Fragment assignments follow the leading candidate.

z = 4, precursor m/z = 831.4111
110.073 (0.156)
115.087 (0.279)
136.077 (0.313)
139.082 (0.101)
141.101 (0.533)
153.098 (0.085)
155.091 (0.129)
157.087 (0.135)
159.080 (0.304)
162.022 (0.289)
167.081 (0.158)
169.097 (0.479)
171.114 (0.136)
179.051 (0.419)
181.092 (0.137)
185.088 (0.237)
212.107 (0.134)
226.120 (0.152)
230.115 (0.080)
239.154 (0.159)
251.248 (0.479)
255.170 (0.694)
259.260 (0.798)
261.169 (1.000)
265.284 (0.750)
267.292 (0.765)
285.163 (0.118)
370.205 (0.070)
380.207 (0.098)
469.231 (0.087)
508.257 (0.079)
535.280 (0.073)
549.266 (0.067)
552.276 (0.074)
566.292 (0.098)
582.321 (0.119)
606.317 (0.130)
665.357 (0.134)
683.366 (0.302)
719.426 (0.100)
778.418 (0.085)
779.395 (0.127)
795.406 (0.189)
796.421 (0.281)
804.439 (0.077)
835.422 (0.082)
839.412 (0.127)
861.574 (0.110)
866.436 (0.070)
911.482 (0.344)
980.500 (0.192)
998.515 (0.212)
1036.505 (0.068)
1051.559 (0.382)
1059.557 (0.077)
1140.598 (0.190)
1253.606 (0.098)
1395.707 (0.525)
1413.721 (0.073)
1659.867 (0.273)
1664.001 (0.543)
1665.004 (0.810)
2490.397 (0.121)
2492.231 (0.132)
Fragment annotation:
  179.05 y1 +C[+57.0215]
  582.32 b2 +[+304.2071]-NY
  683.37 b3 +T
  911.48 b5 +LD
  998.52 b6 +S
  1140.60 b8 +AA
  1413.72 b11 +ATT
  665.36 b3-H2O
  980.50 b6-H2O
  1395.71 b11-H2O
  230.12 internal SAA
  136.08 Imm-Y
Candidate peptides:
1. [+304.2071]-NYTLDSAAATTPQAAASAPTPAPAASAASAAAC[+57.0215] (tentative)

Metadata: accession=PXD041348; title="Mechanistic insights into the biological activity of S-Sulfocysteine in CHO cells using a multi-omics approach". The sample comes from Cricetulus griseus. Proteolytic enzyme: trypsin. The measurements were made on timsTOF Pro.